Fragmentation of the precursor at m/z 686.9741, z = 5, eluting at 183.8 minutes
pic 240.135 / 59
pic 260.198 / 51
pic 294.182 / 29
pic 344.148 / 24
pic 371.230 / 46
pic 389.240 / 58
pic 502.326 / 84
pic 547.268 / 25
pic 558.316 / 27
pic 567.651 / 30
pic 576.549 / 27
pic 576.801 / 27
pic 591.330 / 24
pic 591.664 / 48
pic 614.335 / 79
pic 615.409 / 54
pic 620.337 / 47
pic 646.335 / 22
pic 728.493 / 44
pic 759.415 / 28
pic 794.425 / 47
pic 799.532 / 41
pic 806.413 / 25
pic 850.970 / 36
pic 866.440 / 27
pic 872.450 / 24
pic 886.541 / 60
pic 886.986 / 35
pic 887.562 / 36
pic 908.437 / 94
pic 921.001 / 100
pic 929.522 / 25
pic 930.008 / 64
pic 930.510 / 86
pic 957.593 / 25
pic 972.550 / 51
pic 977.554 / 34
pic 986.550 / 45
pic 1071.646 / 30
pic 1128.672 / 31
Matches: {"IVVHMAHALKPGEFGLASIC[Carbamidomethyl]NGGGGASALLIEKL": "90%"}
PTMs: carbamidomethylation on C20
Chemical formula: C153H252N42O43S2
Protein match: Acetyl-CoA acetyltransferase, mitochondrial (Acat1, Q8QZT1)
Species: Mus musculus
Neutral mass: 3429.834 Da
Peak labels:
ion	m/z
b18-H2O++	921.001
b18++ 13C	930.510
y4	502.326
b18++	930.008
y3	389.240
y5	615.409
y2	260.198
b9	972.550
b17+++ 13C	591.664
b18+++	620.337
b15++	794.425
y3-H2O	371.230
b19++	986.550
y6	728.493
y7	799.532
b16++	850.970
b19-H2O++	977.554
y12	1128.672
y11	1071.646
b16+++	567.651
b24+++	806.413
y9	957.593
b17+++	591.330

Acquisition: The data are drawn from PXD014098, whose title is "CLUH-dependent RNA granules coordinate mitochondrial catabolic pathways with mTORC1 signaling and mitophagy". The biological material was derived from Mus musculus. The sample: material: primary hepatocytes; genotype: liver-specific Cluh knockout. Protein digestion was performed with trypsin. Setup: Q Exactive, HCD.